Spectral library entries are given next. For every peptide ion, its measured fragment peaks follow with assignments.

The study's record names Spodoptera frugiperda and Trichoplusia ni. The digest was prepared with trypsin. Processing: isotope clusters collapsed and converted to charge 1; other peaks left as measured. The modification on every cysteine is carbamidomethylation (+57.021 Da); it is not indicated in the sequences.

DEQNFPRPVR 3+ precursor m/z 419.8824
(120.081 16) (F immonium);(130.087 4);(175.119 13) (y1);(181.061 15);(199.072 7);(217.082 28) (a2);(234.124 4);(243.109 4) (internal QN);
(245.076 6) (b2);(371.240 13) (y3);(426.206 8);(489.769 4);(498.282 7) (internal FPRP);(510.316 4) (y4-NH3);(527.342 5) (y4);(587.351 4);
(603.309 4);(607.369 31) (y5-NH3);(624.395 35) (y5);(690.343 5);(754.439 7) (y6-NH3);(771.463 23) (y6);(811.458 5);(839.453 4);
(851.403 4);(852.458 4);(861.416 3);(868.482 10) (y7-NH3);(885.506 50) (y7);(970.476 8);(979.516 9);(996.540 44) (y8-NH3);
(998.472 4);(1013.565 100) (y8);(1024.536 6);(1090.545 5);(1107.571 8);(1124.597 12) (y9-H2O);(1142.609 10) (y9);(1152.590 32)
Confidence in the match: confident, 99%

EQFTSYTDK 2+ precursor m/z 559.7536
(120.081 32) (F immonium);(129.066 27);(129.102 5) (y1-H2O);(130.087 3) (y1-NH3);(147.077 9);(147.113 9) (y1);(195.076 6);(212.103 12);
(221.129 8) (internal FT-CO);(223.072 7);(231.114 5) (internal FT-H2O);(240.098 45) (b2-H2O);(241.079 7) (b2-NH3);(244.129 3) (y2-H2O);(249.124 7) (internal FT);(251.101 3) (internal SY);
(258.109 16) (b2);(262.140 17) (y2);(318.146 3);(334.142 3);(342.146 9);(345.179 3) (y3-H2O);(359.171 4);(363.188 31) (y3);
(370.139 4);(387.166 11) (b3-H2O);(391.237 5);(470.200 4);(488.213 5) (b4-H2O);(508.242 3) (y4-H2O);(526.251 24) (y4);(557.239 3);
(595.274 6) (y5-H2O);(613.283 64) (y5);(696.320 5) (y6-H2O);(714.331 82) (y6);(843.391 12) (y7-H2O);(861.400 100) (y7);(971.448 9) (y8-H2O);(972.428 9) (y8-NH3)
Confidence in the match: confident, 99%

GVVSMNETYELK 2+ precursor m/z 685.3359
(129.103 34) (a2);(147.114 6) (y1);(157.097 21) (b2);(187.108 7) (internal VS);(207.113 9);(211.144 6);(221.085 8);(225.044 8);
(239.095 8);(256.165 11) (b3);(260.198 10) (y2);(262.152 6);(285.010 3);(299.062 8);(325.189 3) (b4-H2O);(341.018 11);
(343.017 5);(355.068 58);(359.026 71);(371.230 3) (y3-H2O);(389.238 6) (y3);(394.163 3) (internal ETY);(429.089 22);(430.088 53);
(552.306 11) (y4);(653.352 14) (y5);(702.378 32);(782.395 10) (y6);(894.459 9);(896.439 42) (y7);(898.502 30);(922.451 6);
(922.460 14);(1027.483 28) (y8);(1096.493 6) (y9-H2O);(1114.510 100) (y9);(1213.570 13) (y10);(1214.591 9);(1625.835 5);(1722.885 22)
Confidence in the match: confident, 99%

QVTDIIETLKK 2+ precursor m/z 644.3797
(129.102 19) (y1-H2O);(147.113 7) (y1);(182.129 14);(183.113 24) (internal VT-H2O);(200.140 45) (a2);(201.123 4) (internal VT);(210.124 9) (b2-H2O);(211.108 6) (b2-NH3);
(217.082 7) (internal TD);(228.134 13) (b2);(242.187 4) (internal LK);(275.208 14) (y2);(312.156 9) (b3-NH3);(330.166 5) (internal TDI);(344.180 5) (internal IET);(388.290 5) (y3);
(409.172 7);(426.198 8) (b4-H2O);(427.183 23) (b4-NH3);(489.341 14) (y4);(512.273 7);(539.281 5) (b5-H2O);(540.267 8) (b5-NH3);(600.372 4) (y5-H2O);
(618.384 26) (y5);(655.327 5);(673.340 4);(731.468 48) (y6);(781.406 6) (b7-H2O);(844.551 25) (y7);(864.444 5);(882.458 8) (b8-H2O);
(959.579 25) (y8);(977.529 5);(995.531 4);(1042.620 5) (y9-H2O);(1060.626 100) (y9);(1159.697 6) (y10);(1251.734 11);(1269.738 92)
Confidence in the match: confident, 99%